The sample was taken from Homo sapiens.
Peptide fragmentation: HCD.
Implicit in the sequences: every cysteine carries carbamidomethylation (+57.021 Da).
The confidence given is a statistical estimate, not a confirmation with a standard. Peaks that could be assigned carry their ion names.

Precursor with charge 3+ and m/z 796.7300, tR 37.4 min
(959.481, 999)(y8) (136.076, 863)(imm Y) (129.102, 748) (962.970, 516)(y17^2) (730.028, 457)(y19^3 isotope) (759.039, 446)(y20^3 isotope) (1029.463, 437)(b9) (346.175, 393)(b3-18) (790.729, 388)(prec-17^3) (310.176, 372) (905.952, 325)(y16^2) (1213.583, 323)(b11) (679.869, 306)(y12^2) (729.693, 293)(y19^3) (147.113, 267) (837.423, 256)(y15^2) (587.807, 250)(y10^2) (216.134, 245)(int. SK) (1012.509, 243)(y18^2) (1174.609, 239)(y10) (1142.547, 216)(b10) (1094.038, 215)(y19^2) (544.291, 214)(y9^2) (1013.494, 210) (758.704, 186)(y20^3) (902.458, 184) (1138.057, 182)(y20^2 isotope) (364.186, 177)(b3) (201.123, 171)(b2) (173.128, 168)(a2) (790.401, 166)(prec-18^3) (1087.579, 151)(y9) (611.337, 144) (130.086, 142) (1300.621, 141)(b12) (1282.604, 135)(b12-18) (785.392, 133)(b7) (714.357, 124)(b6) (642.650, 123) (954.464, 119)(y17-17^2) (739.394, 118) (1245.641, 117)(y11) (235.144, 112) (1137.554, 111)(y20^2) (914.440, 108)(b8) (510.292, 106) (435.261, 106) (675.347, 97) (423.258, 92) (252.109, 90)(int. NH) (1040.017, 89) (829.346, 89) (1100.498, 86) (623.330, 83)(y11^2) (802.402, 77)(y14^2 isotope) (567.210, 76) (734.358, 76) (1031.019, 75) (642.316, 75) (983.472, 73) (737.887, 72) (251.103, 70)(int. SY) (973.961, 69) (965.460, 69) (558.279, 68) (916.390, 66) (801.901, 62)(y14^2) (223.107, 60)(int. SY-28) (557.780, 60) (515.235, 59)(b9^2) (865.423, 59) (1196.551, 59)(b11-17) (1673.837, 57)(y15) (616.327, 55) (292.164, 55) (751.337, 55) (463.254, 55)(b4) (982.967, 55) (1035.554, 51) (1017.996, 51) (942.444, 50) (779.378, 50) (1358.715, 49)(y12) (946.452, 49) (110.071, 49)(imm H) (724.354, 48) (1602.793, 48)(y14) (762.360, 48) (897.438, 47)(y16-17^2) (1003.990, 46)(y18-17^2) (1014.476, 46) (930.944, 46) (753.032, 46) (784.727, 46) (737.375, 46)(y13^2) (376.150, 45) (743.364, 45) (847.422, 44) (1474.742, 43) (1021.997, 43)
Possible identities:
1. LSYVNHAEDLASKLLQCSPKN isolated at M+1	90%
Modifications: only the fixed ones
Calculated mass: 2386.1951 Da
Backbone bonds with an ion: 13 of 20
Source protein: Cyclin-dependent kinase 14 (CDK14, O94921)
Residues: 386-406
Species: Homo sapiens
Precursor neutral mass: 2387.168 Da (M+1 peak)
Order not shown by the fragments: L14-N21